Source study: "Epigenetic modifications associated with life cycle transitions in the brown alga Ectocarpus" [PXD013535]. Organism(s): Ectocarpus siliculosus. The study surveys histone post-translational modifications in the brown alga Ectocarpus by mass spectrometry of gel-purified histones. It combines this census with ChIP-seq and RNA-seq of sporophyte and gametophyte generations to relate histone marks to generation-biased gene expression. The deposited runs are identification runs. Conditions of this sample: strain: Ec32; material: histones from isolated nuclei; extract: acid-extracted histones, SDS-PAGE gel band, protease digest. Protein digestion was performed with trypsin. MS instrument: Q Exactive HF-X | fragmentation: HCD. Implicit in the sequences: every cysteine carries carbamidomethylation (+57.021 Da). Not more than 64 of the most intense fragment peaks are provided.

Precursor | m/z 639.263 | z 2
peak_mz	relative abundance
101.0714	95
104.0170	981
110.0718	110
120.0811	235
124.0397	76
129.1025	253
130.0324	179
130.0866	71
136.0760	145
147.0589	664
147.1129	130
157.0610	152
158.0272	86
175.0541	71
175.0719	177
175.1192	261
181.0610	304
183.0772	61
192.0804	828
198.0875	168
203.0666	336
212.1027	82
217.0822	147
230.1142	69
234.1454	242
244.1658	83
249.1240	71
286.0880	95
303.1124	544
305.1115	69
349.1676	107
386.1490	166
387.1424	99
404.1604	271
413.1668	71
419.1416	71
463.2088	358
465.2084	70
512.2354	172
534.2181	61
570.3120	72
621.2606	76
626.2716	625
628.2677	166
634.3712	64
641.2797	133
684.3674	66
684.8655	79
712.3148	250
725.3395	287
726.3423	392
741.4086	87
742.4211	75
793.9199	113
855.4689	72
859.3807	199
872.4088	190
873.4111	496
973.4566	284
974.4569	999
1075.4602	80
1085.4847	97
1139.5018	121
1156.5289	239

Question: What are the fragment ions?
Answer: y1 +K 147.1129, y2 +S 234.1454, y4 +YD 512.2354, y5 +E 641.2797, y6 +A 712.3148, y7 +F 859.3807, y9 +TD 1075.4602, b2 +SD 203.0666, b4 +TD 419.1416, y1-H2O 129.1025, y1-NH3 130.0866, a2 175.0719, immonium F 120.0811, immonium Y 136.0760

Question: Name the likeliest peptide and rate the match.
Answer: {"SDTDFAEYDSK": 0.99}

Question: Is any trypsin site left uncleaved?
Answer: No.

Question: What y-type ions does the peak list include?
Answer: y1, y2, y4, y5, y6, y7 and y9.

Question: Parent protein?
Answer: Malonyl-CoA:ACP transacylase (Esi_0043_0063, D8LN46), residues 4 to 14.